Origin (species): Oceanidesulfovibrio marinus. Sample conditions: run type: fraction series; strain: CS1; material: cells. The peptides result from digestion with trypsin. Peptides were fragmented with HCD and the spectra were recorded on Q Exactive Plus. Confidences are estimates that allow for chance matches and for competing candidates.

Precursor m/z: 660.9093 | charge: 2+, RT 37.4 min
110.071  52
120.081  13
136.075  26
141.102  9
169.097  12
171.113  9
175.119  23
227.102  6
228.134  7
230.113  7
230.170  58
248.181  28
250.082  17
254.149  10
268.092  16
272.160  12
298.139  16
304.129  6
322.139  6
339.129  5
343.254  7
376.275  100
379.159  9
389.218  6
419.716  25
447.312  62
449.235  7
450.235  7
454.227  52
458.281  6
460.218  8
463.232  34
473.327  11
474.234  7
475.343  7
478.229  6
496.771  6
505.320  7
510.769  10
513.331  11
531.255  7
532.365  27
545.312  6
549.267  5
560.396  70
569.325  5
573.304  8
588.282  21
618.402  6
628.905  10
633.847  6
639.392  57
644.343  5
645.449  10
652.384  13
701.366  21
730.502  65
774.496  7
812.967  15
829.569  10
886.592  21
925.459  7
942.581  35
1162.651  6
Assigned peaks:
* 136.075 = Y immonium
* 171.113 = b2
* 228.134 = internal GVA
* 230.170 = whole tag
* 254.149 = b3-H2O
* 272.160 = b3
* 304.129 = internal GTY-H2O
* 322.139 = internal GTY
* 376.275 = y1
* 379.159 = internal GTYG
* 447.312 = y2
* 474.234 = b5-H2O
* 560.396 = y3
* 573.304 = b6-H2O
* 644.343 = b7-H2O
* 730.502 = y5
* 829.569 = y6
* 886.592 = y7
Candidate sequences:
1. IGTYGVAVLAK[TMT6plex] | 99%
PTMs: a TMT 6/10/11-plex tag on K11
Chemical formula: C59[13C]4H106N13[15N]O16
Theoretical neutral mass: 1319.8016 Da
Error: +1.9 ppm
Cleavages seen: 8 of 10
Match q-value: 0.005
Source protein: Methylthioribose-1-phosphate isomerase (mtnA, A0A6P1ZH20)
Taxon: Oceanidesulfovibrio marinus
Order taken from the database: I1-G2, A7-V8